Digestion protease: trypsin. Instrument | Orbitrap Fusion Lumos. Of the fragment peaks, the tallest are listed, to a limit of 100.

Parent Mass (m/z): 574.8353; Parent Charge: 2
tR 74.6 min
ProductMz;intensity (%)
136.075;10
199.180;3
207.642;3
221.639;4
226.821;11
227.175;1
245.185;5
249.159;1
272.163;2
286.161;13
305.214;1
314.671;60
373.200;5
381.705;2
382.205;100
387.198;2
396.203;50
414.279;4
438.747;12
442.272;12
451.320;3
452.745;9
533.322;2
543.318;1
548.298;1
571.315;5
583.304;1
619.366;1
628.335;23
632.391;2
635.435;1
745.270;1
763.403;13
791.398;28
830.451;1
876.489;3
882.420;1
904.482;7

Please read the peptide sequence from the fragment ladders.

A precursor at m/z 574.8353 with charge 2+ means a neutral mass of 1147.656 Da.

b series (read from the N-terminus; start 1.007, a proton):
b1 442.272: +441.265 = H with the terminal +304.21
b2 571.315: +129.043 = E
b3 628.335: +57.020 = G
b4 791.398: +163.063 = Y
b5 904.482: +113.084 = L/I
Step from the last b ion to MH+ less water: 226.17 = a gap consistent with L/I + L/I

What the steps support is [TMTpro]-HEGYL(226.17 Da); they leave the rest open. Leu and Ile weigh the same, so both are written L.

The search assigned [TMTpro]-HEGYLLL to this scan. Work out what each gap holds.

- LL: calculated 226.168, observed 226.17
Calculated mass 1147.656 Da; observed 1147.656 Da.

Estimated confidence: 95%
Annotation: [(136.075, "immonium Y"), (227.175, "y2-H2O"), (245.185, "y2"), (305.214, "tag ion"), (387.198, "b4-H2O++"), (396.203, "b4++"), (414.279, "a1"), (442.272, "b1"), (452.745, "b5++"), (543.318, "a2"), (571.315, "b2"), (628.335, "b3"), (763.403, "a4"), (791.398, "b4"), (876.489, "a5"), (904.482, "b5")]